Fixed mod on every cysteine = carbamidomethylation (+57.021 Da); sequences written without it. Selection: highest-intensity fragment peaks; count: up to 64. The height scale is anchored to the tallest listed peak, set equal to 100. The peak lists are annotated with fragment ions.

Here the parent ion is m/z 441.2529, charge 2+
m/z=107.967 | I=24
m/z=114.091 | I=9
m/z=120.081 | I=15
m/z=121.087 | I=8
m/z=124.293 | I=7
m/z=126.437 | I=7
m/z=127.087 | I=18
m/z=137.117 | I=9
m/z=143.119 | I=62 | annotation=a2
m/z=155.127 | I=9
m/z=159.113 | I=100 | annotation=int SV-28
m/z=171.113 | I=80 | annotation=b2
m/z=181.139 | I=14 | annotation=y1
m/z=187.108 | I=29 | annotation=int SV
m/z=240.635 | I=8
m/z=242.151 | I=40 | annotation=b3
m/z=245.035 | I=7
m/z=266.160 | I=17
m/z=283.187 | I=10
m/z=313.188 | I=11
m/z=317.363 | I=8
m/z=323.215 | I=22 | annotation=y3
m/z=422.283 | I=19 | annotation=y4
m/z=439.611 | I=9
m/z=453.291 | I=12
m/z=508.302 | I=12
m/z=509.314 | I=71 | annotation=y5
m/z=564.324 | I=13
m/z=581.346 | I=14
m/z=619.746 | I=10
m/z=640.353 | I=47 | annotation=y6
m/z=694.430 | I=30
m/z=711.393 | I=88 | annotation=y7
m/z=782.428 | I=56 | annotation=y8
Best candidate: VAAMSVAAR[+6.0201]
Conf.: 0.99
Modified residues: a heavy SILAC label on R9 | Precursor mass error: +1.9 ppm | Explained intensity: 70% | Taxon: Homo sapiens | Measured neutral mass: 880.491 Da | Stretches of unproven order: none

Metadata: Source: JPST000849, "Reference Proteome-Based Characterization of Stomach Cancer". Sample species: Homo sapiens. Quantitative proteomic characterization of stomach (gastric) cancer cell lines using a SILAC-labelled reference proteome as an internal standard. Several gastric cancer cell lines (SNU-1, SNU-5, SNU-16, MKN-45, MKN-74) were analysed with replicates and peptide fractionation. Conditions of this sample: strain: SNU-5; material: cells; health: stomach cancer; fraction: fraction 7. Enzyme: trypsin. Mass spectrometer: Q Exactive. Fragmentation method: HCD.